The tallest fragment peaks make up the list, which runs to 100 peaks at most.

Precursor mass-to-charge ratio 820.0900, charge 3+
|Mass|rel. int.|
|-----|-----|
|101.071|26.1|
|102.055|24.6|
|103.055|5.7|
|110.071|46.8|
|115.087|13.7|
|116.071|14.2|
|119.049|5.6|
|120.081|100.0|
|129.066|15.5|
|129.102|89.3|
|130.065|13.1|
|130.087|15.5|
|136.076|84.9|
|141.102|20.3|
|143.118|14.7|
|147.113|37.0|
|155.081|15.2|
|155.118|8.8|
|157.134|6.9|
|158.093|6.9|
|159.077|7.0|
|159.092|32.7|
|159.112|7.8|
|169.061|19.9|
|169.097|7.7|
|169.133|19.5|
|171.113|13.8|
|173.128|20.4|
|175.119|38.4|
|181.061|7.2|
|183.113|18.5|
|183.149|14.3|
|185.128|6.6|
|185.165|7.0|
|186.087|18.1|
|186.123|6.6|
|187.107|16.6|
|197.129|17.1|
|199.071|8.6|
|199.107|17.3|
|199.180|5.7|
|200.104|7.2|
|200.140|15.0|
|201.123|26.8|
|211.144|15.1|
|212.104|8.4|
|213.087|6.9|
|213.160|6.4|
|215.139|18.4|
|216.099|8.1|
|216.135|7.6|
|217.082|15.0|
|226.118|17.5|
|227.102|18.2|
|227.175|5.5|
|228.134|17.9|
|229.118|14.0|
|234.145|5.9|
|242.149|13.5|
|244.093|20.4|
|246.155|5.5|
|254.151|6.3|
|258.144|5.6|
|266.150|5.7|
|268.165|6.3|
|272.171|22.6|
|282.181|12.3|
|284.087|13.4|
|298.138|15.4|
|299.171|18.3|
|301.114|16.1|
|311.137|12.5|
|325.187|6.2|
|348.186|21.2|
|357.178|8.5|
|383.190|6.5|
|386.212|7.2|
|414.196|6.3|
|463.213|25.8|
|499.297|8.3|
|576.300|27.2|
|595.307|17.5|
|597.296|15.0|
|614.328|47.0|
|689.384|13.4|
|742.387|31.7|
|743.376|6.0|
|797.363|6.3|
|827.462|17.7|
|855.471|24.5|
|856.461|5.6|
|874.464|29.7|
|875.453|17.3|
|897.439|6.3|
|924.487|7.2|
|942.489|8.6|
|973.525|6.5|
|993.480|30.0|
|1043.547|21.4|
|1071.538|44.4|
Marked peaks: 147.113 y(1), 234.145 y(2), 348.186 y(3), 463.213 y(4), 576.300 y(5), 689.384 y(6), 874.464 y(8), 973.525 y(9), 386.212 b(3), 499.297 b(4), 614.328 b(5), 742.387 b(6), 855.471 b(7), 942.489 b(8), 1071.538 b(9), 129.102 y(1)-H2O, 130.087 y(1)-NH3, 216.135 y(2)-H2O, 856.461 y(8)-H2O, 597.296 b(5)-NH3, 924.487 b(8)-H2O, 1043.547 a(9), 299.171 int. IGQ, 301.114 int. GQD, 357.178 int. LDQ, 414.196 int. IGQD, 101.071 immonium Q, 102.055 immonium E
Sequence: RQTLDQLSEIGQDVGQLLDNSK selected as M+1
Probability correct: 85%
Elemental formula: C102H173N31O39 | Explained intensity: 35% | Precursor neutral mass: 2457.248 Da (M+1 peak) | Order not shown by the fragments: R1-T3, I10-D13, G15-Q16

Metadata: Derived from Homo sapiens. Experimental condition: strain: HUVEC (primary human umbilical vein endothelial cells); material: endothelial cells; treatment: interleukin 1-beta; extract: cytoplasmic fraction; method: Q Exactive, data-dependent acquisition, label-free. The peptides come from proteins digested with trypsin. Peptide fragmentation: HCD.